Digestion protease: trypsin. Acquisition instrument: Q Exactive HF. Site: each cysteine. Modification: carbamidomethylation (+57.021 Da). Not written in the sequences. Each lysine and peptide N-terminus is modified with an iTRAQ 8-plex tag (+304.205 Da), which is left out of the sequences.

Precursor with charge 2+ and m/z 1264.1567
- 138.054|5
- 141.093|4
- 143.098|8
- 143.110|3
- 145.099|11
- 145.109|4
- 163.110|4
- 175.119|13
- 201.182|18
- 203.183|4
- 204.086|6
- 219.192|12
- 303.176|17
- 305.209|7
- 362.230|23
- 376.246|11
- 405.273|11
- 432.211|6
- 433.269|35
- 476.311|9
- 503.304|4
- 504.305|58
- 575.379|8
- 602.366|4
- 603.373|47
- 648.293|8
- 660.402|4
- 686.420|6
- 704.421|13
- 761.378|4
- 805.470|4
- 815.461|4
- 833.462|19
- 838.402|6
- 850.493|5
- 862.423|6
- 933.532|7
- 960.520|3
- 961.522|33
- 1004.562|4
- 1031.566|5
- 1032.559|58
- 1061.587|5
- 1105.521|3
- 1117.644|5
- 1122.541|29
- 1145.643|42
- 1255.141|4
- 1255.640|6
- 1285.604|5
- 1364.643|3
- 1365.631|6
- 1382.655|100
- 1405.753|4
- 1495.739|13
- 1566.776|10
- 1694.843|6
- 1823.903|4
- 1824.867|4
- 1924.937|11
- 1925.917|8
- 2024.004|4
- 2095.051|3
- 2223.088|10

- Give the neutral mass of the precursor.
  The expression (m/z − 1.00728) × 2 evaluates to 2526.299 Da.

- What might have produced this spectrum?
  GAAVTEQAIPYPYTLSEEQR - confident, 99%

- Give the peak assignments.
  175.119 y1 +R, 303.176 y2 +Q, 648.293 y5 +SEE, 761.378 y6 +L, 862.423 y7 +T, 1122.541 y9 +PY, 1285.604 y10 +Y, 1382.655 y11 +P, 1495.739 y12 +I, 1566.776 y13 +A, 1694.843 y14 +Q, 1924.937 y16 +TE, 2024.004 y17 +V, 362.230 b1 +G, 433.269 b2 +A, 504.305 b3 +A, 603.373 b4 +V, 704.421 b5 +T, 833.462 b6 +E, 961.522 b7 +Q, 1032.559 b8 +A, 1145.643 b9 +I, 1405.753 b11 +PY, 1105.521 y9-NH3, 1364.643 y11-H2O, 1365.631 y11-NH3, 815.461 b6-H2O, 405.273 a2, 476.311 a3, 575.379 a4, 805.470 a6, 933.532 a7, 1004.562 a8, 1117.644 a9, 1255.141 precursor-H2O^2+, 1255.640 precursor-NH3^2+, 305.209 whole tag

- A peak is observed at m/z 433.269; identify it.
  The peak at m/z 433.269 is b2: the first 2 residues (GA), charge 1+.

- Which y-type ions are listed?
  y1, y2, y5, y6, y7, y9, y10, y11, y12, y13, y14, y16 and y17.

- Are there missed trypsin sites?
  No missed cleavages.

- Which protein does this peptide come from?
  Very long-chain specific acyl-CoA dehydrogenase, mitochondrial (C7M84_018746, A0A3R7LUJ6), residues 346 to 365; it is shared, with other genes numbering 1.